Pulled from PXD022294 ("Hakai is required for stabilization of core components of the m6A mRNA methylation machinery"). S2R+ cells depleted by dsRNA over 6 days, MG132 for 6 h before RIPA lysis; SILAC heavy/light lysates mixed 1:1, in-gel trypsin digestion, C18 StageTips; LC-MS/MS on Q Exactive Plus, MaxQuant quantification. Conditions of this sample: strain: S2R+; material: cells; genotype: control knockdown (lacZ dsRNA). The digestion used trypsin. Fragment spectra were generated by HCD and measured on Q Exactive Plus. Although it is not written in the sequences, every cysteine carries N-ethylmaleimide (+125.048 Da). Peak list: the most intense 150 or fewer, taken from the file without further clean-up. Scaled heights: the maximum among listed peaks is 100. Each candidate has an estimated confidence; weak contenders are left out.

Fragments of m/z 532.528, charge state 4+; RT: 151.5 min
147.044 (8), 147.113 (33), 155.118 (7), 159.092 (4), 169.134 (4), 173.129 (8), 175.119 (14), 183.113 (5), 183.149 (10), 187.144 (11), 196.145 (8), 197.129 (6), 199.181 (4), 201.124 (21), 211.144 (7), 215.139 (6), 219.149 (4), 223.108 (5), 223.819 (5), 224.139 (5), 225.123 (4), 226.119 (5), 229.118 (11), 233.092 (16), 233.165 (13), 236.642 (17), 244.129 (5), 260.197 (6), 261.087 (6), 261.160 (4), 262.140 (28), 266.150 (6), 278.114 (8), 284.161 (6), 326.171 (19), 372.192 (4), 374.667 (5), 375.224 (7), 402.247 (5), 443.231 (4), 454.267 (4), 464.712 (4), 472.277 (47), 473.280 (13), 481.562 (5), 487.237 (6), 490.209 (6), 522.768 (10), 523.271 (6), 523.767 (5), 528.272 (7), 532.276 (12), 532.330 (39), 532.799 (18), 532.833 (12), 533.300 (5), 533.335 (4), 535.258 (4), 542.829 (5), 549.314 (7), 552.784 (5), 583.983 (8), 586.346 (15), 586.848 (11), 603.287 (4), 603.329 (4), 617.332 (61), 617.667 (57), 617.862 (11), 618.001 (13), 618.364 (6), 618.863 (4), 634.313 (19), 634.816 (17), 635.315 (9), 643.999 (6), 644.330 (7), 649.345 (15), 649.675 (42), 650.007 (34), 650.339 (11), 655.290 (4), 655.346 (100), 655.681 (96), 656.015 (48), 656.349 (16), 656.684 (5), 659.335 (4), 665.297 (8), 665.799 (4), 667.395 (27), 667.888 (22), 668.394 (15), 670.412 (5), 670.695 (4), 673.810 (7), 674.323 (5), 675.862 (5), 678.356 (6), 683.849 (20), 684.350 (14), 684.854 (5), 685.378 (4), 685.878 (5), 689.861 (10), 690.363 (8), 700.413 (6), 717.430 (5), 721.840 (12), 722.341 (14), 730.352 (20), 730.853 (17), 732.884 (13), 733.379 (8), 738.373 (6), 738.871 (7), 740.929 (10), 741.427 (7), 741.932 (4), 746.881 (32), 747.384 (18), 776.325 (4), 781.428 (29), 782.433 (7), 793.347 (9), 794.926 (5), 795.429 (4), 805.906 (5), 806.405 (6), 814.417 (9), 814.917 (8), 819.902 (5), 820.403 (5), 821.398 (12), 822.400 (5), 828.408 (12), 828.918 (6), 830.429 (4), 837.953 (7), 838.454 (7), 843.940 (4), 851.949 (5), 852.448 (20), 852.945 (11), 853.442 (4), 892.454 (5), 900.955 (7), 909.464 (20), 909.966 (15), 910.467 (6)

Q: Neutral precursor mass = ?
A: 2126.083 Da, obtained as 4 × (m/z − 1.00728).

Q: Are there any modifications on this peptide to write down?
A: No, none.

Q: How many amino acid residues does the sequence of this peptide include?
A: 17 residues in total.

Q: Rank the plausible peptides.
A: YNTREEYSFRLPVPLDK
Confidence: 99%
Not ruled out: nothing close

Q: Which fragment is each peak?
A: y1 147.113; y4²⁺ 236.642; y2-H2O 244.129; b2-NH3 261.087; y2 262.140; b2 278.114; internal PLD 326.171; y3 375.224; y4-H2O 454.267; y4 472.277; y4 13C 473.280; b11³⁺ 487.237; prec-NH3⁴⁺ 528.272; b4 535.258; y9²⁺ 542.829; y10²⁺ 586.346; y10²⁺ 13C 586.848; y15³⁺ 617.332; y15³⁺ 13C 617.667; y15³⁺ 13C2 618.001; y16³⁺ 655.346; y16³⁺ 13C 655.681; y16³⁺ 13C2 656.015; y16³⁺ 13C3 656.349; b10-NH3²⁺ 665.297; b10-NH3²⁺ 13C 665.799; b10²⁺ 673.810; b11-NH3²⁺ 721.840; b11-NH3²⁺ 13C 722.341; b11²⁺ 730.352; b11²⁺ 13C 730.853; b6-NH3 776.325; b6 793.347; b13-NH3²⁺ 819.902; b13-NH3²⁺ 13C 820.403; b13²⁺ 828.408; b13²⁺ 13C 828.918

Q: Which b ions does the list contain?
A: b2, b4, b6, b10, b11 and b13.

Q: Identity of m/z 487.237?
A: Ion: b11³⁺. m/z: 487.237. Corresponds to the first 11 residues (YNTREEYSFRL), charge 3+.

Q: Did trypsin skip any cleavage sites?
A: 2 in total, after R4 and R10.

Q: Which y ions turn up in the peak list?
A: y1, y2, y3, y4, y9, y10, y15 and y16.